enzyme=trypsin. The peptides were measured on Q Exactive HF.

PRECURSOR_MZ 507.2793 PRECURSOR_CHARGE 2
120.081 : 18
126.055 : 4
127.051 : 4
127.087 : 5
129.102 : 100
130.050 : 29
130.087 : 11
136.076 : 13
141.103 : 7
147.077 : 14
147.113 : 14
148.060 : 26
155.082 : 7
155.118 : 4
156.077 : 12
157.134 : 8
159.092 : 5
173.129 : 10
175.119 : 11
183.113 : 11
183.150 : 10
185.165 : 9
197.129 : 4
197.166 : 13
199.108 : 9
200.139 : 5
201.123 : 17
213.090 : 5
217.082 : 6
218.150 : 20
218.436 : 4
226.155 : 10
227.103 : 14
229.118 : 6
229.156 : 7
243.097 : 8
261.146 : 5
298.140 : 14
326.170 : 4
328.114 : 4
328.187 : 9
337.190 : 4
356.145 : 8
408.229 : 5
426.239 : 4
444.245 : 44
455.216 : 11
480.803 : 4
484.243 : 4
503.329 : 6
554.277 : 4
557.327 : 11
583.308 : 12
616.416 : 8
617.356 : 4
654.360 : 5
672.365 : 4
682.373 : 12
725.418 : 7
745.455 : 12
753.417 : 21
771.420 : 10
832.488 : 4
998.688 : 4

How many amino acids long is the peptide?
Peptide length = 9 residues.

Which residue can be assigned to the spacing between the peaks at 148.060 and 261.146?
The two peaks differ by 113.086; this matches leucine or isoleucine (L/I), residue mass 113.084.

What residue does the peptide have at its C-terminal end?
Glutamate, i.e. E.

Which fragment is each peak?
148.060 [y1] | 261.146 [y2] | 226.155 [b2] | 484.243 [b4] | 583.308 [b5] | 682.373 [b6] | 753.417 [b7] | 130.050 [y1-H2O] | 337.190 [b3-H2O] | 725.418 [a7]

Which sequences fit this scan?
KPEEVVAIE, 0.99